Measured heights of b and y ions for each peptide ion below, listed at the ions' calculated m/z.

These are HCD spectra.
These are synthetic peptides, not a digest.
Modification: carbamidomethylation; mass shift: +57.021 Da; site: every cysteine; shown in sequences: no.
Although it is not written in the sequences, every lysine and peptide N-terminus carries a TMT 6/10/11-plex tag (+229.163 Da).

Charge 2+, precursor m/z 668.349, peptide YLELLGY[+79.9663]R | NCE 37
<peaks>
635.360	100 b3
175.119	98 y1
748.444	88 b4
393.234	84 b1
701.338	54 y5
943.465	52 y7
861.528	47 b5
506.318	43 b2
918.550	36 b6
475.170	32 y3
588.254	31 y4
1161.579	29 b7
830.381	27 y6
</peaks>

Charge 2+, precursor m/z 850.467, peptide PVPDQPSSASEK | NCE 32
<peaks>
426.291	100 b2
1274.643	90 y10
638.371	70 b4
934.504	39 y7
1062.563	39 y8
376.276	22 y1
766.430	21 b5
592.350	10 y3
750.419	8 y5
1324.658	8 b11
663.387	6 y4
505.318	5 y2
637.825	5 y10^2
837.452	4 y6
1108.584	4 b9
1177.590	4 y9
1373.711	4 y11
327.223	3 b1
1037.547	3 b8
1195.616	3 b10
950.514	2 b7
863.482	1 b6
</peaks>

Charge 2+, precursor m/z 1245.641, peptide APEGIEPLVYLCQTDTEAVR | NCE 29
<peaks>
301.207	100 b1
826.451	84 b6
1664.831	81 y14
575.315	64 y5
1095.541	63 y19^2
1355.626	47 y11
697.408	37 b5
1135.656	35 b9
527.303	31 b3
1793.874	28 y15
1036.588	20 b8
1192.563	20 y10
175.119	19 y1
1079.479	19 y9
345.224	16 y3
1298.719	16 b10
1915.967	16 b15
1454.694	15 y12
1963.979	15 y17
1411.803	14 b11
584.324	13 b4
791.389	8 y7
690.342	7 y6
919.448	7 y8
1571.834	5 b12
1906.958	5 y16
474.267	4 y4
1567.778	4 y13
274.187	3 y2
398.260	3 b2
832.919	3 y14^2
923.504	3 b7
1800.940	3 b14
1699.893	2 b13
</peaks>

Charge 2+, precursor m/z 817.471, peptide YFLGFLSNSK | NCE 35
<peaks>
393.234	100 b1
981.557	94 y7
540.302	91 b2
664.383	70 y4
653.386	62 b3
1241.709	62 y9
857.476	56 b5
1094.641	50 y8
710.407	49 b4
777.467	47 y5
970.560	35 b6
577.351	30 y3
463.308	29 y2
924.535	27 y6
376.276	26 y1
1057.592	18 b7
1171.635	14 b8
1258.667	7 b9
</peaks>

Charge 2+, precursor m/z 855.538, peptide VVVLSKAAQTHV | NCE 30
<peaks>
796.998	100 b11^2
728.469	65 b10^2
677.945	44 b9^2
329.239	31 b1
428.307	29 b2
527.375	26 b3
255.145	22 y2
1381.836	21 y11
640.460	18 b4
356.193	16 y3
1183.700	14 y9
1070.616	13 y8
1354.882	13 b9
1282.768	11 y10
555.289	10 y5
626.326	10 y6
1226.824	9 b8
1455.930	9 b10
1155.786	8 b7
542.878	7 b6^2
613.915	7 b8^2
727.492	7 b5
983.584	7 y7
1084.749	7 b6
484.251	6 y4
691.422	5 y11^2
</peaks>

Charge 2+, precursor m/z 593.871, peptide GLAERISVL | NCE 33
<peaks>
528.324	100 b8^2
378.732	84 b5^2
478.790	63 b7^2
600.355	62 b4
471.313	43 b3
587.388	39 y5
400.276	35 b2
787.467	28 y7
231.170	20 y2
287.192	18 b1
435.274	17 b6^2
900.551	13 y8
132.102	10 y1
318.202	9 y3
716.430	8 y6
</peaks>

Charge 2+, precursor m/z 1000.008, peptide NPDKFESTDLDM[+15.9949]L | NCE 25
<peaks>
860.943	100 b11^2
746.888	60 b9^2
934.461	28 b12^2
556.293	26 b3
803.430	23 b10^2
344.213	20 b1
595.335	9 b6^2
1443.724	7 y10
279.137	5 y2
1189.662	5 b6
689.374	4 b8^2
828.405	4 y12^2
394.164	3 y3
810.355	3 y7
913.551	3 b4
507.248	2 y4
622.275	2 y5
638.851	2 b7^2
1492.768	2 b9
1655.804	2 y12
1276.694	1 b7
1720.879	1 b11
</peaks>

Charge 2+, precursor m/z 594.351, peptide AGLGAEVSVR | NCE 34
<peaks>
175.119	100 y1
599.371	53 b5
528.334	49 b4
358.229	30 b2
460.288	29 y4
301.207	25 b1
471.313	22 b3
361.219	10 y3
274.187	9 y2
589.330	3 y5
</peaks>

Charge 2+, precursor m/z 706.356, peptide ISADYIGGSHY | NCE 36
<peaks>
616.350	100 b4
779.414	67 b5
319.140	38 y2
892.498	20 b6
1006.541	20 b8
1093.573	18 b9
343.254	16 b1
520.215	14 y5
949.519	14 b7
430.286	10 b2
501.323	8 b3
406.172	6 y3
463.194	4 y4
633.299	4 y6
615.819	3 b10^2
796.362	3 y7
1069.458	2 y10
</peaks>

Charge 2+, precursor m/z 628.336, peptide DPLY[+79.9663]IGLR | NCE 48
<peaks>
345.197	100 b1
175.119	76 y1
555.334	49 b3
911.475	26 y7
442.250	17 b2
798.364	15 b4
288.203	14 y2
458.309	10 y4
701.338	4 y5
968.469	2 b6
</peaks>

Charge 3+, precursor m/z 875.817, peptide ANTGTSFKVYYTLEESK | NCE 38
<peaks>
633.366	100 b8^2
764.432	83 b10^2
376.276	75 y1
463.308	73 y2
682.901	73 b9^2
721.393	52 y4
592.350	50 y3
935.525	50 y6
845.964	46 b11^2
834.477	44 y5
301.207	42 b1
1098.588	40 y7
1261.651	33 y8
415.250	31 b2
1017.551	29 b14^2
896.488	27 b12^2
516.298	23 b3
953.030	19 b13^2
674.367	17 b5
761.399	15 b6
908.468	12 b7
1360.720	12 y9
573.319	10 b4
933.027	10 y11^2
1082.072	10 b15^2
1163.123	10 y16^2
859.492	8 y10^2
976.543	6 y12^2
</peaks>